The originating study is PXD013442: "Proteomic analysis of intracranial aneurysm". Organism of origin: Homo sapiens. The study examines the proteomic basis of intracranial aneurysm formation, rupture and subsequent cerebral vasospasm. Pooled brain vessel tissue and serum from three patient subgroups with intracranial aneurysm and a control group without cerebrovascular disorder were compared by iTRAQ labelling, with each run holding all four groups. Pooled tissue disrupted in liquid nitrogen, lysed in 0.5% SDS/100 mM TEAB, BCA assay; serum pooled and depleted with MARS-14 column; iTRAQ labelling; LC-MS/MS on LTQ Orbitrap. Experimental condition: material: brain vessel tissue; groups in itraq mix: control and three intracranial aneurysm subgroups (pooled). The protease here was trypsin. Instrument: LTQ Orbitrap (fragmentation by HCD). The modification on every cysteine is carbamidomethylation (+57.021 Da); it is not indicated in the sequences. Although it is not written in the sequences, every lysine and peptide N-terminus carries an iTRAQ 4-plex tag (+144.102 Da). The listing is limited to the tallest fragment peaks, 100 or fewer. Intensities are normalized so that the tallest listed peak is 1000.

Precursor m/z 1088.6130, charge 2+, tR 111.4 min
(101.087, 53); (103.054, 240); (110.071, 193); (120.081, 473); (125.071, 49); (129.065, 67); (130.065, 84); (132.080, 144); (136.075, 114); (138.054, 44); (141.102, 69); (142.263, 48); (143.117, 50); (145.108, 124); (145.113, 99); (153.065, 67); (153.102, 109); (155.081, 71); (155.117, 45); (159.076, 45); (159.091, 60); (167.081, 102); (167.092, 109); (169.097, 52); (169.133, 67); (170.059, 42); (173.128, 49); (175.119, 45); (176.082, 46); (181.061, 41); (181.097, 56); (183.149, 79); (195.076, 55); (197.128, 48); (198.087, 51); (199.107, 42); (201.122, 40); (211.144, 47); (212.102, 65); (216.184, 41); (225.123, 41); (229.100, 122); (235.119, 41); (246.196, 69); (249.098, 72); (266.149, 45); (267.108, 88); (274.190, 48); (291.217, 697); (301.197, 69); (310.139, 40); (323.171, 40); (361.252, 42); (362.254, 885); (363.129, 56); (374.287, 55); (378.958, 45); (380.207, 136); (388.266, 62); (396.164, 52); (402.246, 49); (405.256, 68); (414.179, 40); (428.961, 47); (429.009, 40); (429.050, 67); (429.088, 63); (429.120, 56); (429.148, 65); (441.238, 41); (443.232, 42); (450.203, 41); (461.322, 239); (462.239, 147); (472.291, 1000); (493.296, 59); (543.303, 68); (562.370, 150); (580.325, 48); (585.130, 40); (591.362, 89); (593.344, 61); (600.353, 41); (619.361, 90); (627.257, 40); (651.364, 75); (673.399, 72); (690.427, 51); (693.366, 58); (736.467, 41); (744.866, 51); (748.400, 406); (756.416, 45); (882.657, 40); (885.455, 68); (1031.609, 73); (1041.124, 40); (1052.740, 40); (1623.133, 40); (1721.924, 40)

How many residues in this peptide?
Peptide length = 16 residues.

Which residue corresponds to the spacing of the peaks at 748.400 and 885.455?
Measured gap 137.055 versus residue mass 137.059: a match to histidine (H).

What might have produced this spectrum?
  VLDFEHFLPMLQTVAK	confident

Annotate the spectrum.
b3 472.291, y2 362.254, y1 291.217, imm(F) 120.081, b5 748.400, y3 461.322, imm(H) 110.071, y4 562.370, intact tag 145.108, int PM 229.100, b4 619.361, a4 591.362, int EH 267.108, int LP-CO 183.149, y8 1031.609, int EH-H2O 249.098, y5-NH3 673.399, b6 885.455, y5 690.427, int TV-CO 173.128, y1-NH3 274.190, int LP 211.144, a1 216.184, int FEH 414.179, int TV 201.122

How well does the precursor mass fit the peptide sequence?
Calculated m/z: 1088.6076; error: +5.0 ppm.